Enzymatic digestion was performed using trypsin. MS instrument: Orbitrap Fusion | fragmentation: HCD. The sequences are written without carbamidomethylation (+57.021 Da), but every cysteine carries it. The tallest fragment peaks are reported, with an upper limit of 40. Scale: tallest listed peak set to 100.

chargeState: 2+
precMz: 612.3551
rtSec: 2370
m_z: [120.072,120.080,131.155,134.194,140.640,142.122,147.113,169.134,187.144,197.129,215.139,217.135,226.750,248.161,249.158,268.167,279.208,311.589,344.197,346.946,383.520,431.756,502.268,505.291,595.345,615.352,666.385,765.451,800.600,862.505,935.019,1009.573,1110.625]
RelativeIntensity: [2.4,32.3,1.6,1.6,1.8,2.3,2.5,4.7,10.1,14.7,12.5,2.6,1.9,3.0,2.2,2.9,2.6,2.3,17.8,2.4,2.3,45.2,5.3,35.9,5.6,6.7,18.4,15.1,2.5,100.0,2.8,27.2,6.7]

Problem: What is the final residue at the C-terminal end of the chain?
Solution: Lysine, symbol K.

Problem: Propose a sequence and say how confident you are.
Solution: LTFPVAYAITK (99%)

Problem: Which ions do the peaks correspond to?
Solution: 862.505 -> y8+, 431.756 -> y8++, 505.291 -> y9++, 120.080 -> imm F, 1009.573 -> y9+, 666.385 -> y6+, 344.197 -> b3-H2O+, 765.451 -> y7+, 197.129 -> b2-H2O+, 215.139 -> b2+, 187.144 -> a2+, 1110.625 -> y10+, 615.352 -> PVAYAI internal, 595.345 -> y5+, 502.268 -> PVAYA internal, 248.161 -> y2+, 268.167 -> PVA internal, 147.113 -> y1+

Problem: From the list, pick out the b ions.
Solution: b2.

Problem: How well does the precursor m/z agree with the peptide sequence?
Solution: The m/z should be 612.3554 in theory, so the error is -0.4 ppm.

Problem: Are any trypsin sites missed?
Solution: No missed cleavages.